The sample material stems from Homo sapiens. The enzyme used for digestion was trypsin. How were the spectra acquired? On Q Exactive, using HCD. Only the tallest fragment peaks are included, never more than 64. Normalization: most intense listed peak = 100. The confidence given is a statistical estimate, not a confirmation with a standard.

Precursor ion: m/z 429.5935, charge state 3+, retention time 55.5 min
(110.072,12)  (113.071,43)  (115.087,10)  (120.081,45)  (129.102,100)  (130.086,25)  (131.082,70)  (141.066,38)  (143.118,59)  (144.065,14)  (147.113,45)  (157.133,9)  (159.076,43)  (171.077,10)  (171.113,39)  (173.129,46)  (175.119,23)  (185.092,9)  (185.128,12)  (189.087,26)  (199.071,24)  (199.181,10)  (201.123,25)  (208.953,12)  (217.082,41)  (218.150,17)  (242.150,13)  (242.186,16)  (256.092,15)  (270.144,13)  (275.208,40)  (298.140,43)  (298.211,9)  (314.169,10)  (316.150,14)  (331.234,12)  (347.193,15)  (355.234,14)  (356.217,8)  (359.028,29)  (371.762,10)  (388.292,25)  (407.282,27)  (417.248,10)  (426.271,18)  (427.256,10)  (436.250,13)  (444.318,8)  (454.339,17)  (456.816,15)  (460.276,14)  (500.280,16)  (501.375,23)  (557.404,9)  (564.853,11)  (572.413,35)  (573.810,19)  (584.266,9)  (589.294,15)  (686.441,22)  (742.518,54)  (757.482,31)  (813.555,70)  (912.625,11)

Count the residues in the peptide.
A total of 13 residues.

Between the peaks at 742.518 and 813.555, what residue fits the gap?
Gap of 71.037 observed, consistent with residue mass 71.037 for alanine (A).

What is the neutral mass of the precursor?
1285.759 Da, found by subtracting 1.00728 from the m/z and multiplying the difference by 3.

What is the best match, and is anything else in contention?
GTDTVAGLALIKK [0.99]

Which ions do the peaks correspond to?
129.102 = y1-H2O+, 130.086 = y1-NH3+, 131.082 = a2+, 141.066 = b2-H2O+, 147.113 = y1+, 159.076 = b2+, 242.150 = internal-AGL, 256.092 = b3-H2O+, 275.208 = y2+, 298.140 = internal-DTV-H2O, 298.211 = internal-LAL, 316.150 = internal-DTV, 355.234 = internal-GLAL, 371.762 = y7++, 388.292 = y3+, 407.282 = y8++, 456.816 = y9++, 501.375 = y4+, 564.853 = y11++, 572.413 = y5+, 584.266 = b7-H2O+, 742.518 = y7+, 813.555 = y8+, 912.625 = y9+

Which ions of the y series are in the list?
y1, y2, y3, y4, y5, y7, y8, y9 and y11.

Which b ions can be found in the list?
b2.